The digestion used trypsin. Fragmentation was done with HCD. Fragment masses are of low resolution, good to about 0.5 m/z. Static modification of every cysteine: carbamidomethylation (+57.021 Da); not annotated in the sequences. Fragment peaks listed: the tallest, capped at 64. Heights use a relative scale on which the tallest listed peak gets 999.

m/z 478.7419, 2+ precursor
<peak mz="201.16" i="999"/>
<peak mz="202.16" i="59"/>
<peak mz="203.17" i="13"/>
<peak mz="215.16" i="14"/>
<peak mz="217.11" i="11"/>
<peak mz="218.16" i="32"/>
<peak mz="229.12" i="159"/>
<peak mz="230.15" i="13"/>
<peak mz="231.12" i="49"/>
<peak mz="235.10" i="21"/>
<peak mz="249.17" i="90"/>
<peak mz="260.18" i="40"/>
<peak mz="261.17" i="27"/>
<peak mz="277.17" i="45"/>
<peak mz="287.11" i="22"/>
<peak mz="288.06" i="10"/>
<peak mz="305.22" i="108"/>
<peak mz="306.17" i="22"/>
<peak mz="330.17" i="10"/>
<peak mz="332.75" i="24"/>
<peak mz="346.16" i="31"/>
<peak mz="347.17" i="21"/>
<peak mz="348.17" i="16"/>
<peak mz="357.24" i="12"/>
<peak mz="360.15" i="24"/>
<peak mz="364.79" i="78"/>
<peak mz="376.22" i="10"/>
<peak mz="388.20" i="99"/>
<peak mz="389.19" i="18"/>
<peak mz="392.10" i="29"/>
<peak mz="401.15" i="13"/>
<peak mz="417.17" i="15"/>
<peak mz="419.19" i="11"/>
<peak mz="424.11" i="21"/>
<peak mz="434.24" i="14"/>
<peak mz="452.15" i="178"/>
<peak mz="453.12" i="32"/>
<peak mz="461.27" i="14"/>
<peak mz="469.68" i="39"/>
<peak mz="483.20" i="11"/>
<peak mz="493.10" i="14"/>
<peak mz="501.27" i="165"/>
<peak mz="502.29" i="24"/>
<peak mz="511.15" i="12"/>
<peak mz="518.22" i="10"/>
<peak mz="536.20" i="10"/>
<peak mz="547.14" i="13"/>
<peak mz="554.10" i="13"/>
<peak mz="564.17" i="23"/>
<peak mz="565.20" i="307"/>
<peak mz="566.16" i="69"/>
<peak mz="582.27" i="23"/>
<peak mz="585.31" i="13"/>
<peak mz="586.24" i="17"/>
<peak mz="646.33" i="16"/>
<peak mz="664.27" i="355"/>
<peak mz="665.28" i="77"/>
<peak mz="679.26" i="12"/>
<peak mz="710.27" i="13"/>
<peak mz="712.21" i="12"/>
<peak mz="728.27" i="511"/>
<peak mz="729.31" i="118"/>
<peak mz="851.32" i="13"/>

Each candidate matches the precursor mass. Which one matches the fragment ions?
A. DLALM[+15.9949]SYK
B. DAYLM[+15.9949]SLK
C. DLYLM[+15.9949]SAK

(C)
The number of matched b and y ions is 3 for A, 2 for B and 8 for C.

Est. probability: 99%
Fragment annotation: 218.16 [y2], 305.22 [y3], 452.15 [y4], 565.20 [y5], 728.27 [y6], 364.79 [y6^2], 229.12 [b2], 392.10 [b3], 287.11 [y3-18], 201.16 [a2], 469.68 [prec-18^2], 453.12 [y4+i], 566.16 [y5+i], 729.31 [y6+i]